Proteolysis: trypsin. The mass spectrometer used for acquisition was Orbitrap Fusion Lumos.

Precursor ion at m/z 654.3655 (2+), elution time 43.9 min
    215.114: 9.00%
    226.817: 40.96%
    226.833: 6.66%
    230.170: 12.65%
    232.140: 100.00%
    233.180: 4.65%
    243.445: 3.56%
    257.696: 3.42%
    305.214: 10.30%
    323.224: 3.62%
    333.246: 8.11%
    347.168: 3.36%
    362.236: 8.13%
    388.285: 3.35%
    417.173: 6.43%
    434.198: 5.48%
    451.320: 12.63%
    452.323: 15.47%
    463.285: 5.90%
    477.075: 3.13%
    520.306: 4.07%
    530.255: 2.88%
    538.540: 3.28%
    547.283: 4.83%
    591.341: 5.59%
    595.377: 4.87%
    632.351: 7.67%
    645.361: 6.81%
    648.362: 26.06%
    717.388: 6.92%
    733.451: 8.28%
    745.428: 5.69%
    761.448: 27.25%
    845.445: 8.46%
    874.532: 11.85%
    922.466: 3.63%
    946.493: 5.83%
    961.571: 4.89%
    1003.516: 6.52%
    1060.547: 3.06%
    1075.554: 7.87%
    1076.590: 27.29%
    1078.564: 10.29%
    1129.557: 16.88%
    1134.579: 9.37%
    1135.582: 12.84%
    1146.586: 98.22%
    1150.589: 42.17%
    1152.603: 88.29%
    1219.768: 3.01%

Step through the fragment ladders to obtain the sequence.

Charge 2+ and m/z 654.3655 put the neutral mass of the precursor at 1306.716 Da.

y ladder from the C-terminus, baseline water + proton = 19.018:
y2 232.140: +213.122 = a gap that could be G + R, or N + V
y3 347.168: +115.028 = a gap consistent with D
y4 434.198: +87.030 = S
y5 547.283: +113.085 = L/I
y7 717.388: +170.105 = a gap that could be A + V, or G + L/I
y(n) 845.445: +128.057 = a gap that could be Q, or A + G
y(n) 946.493: +101.048 = T
Subtract the last y ion from the whole peptide (MH+): 361.23 = G with the terminal +304.21

Stepping through the b ions from the N-terminus, beginning from a proton (1.007):
b1 362.236: +361.229 = G with the terminal +304.21
b2 463.285: +101.049 = T
b3 520.306: +57.021 = G
b4 591.341: +71.035 = A
b5 648.362: +57.021 = G
b6 761.448: +113.086 = L/I
b7 874.532: +113.084 = L/I
b8 961.571: +87.039 = S
b9 1076.590: +115.019 = a gap consistent with D
MH+ minus water minus the last b ion: 213.12 = a gap that could be G + R, or N + V

Combined: (tmtpro)-GTGAGLLS(115.019 Da)(213.122 Da). These steps give only the mass of each gap. Mass does not tell L from I, so L stands for either.

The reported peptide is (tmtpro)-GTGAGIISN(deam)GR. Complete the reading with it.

N(deam) accounts for the 115.019 gap (calc. 115.027).
GR accounts for the 213.122 gap (calc. 213.123).
Its calculated mass is 1306.717 Da, and the precursor gives 1306.716.

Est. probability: 99%
Annotation: y2-17 215.114, y2 232.140, cleaved tag 305.214, y3 347.168, b1 362.236, y4-17 417.173, y4 434.198, b2 463.285, b3 520.306, y5-17 530.255, y5 547.283, b4 591.341, precursor-18^2 645.361, b5 648.362, y7 717.388, a6 733.451, b6 761.448, y9 845.445, b7 874.532, y10 946.493, b8 961.571, b9 1076.590